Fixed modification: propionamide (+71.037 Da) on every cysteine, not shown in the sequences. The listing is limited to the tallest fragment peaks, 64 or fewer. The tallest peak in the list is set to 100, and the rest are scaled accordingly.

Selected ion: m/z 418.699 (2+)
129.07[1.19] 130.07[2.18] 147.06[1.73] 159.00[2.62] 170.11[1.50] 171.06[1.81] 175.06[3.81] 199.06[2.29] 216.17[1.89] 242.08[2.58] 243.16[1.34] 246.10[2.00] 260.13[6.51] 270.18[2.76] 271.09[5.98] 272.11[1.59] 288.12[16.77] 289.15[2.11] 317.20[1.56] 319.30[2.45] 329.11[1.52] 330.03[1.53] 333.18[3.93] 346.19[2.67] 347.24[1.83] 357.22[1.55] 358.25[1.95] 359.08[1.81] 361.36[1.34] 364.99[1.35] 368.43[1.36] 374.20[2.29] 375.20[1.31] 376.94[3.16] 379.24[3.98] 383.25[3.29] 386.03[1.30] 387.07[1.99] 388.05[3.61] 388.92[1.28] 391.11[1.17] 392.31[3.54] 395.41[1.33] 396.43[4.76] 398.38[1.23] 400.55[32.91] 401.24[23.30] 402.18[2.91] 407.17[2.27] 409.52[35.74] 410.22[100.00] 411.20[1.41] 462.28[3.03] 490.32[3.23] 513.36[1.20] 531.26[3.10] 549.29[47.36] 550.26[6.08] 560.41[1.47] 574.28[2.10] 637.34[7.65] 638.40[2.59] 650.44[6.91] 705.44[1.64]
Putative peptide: WTSESAR
How sure: confident
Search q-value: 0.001; Neutral mass: 835.383 Da; Stretches of unproven order: none
Annotated peaks:
175.06: y1
246.10: y2
333.18: y3
462.28: y4
549.29: y5
650.44: y6
288.12: b2
531.26: y5-H2O
270.18: b2-H2O
260.13: a2
409.52: precursor-H2O²⁺
550.26: y5 iso1

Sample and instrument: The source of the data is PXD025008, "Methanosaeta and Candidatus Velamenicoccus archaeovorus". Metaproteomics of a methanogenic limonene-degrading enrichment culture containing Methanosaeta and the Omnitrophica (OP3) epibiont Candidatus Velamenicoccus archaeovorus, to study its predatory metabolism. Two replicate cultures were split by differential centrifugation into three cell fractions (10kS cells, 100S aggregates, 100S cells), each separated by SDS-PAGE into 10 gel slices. Sample details: run type: fraction series; organism: Methanosaeta and Candidatus Velamenicoccus archaeovorus (enrichment culture); material: cells; medium: methanogenic medium with limonene as carbon source; extract: 10 000 S pellet (10kS cells); fraction: gel slice 02. Proteins were proteolysed with trypsin. Peptides were fragmented with CID and the spectra were recorded on LTQ Orbitrap Velos. Fragments were measured at unit resolution, so match them within 0.5 m/z.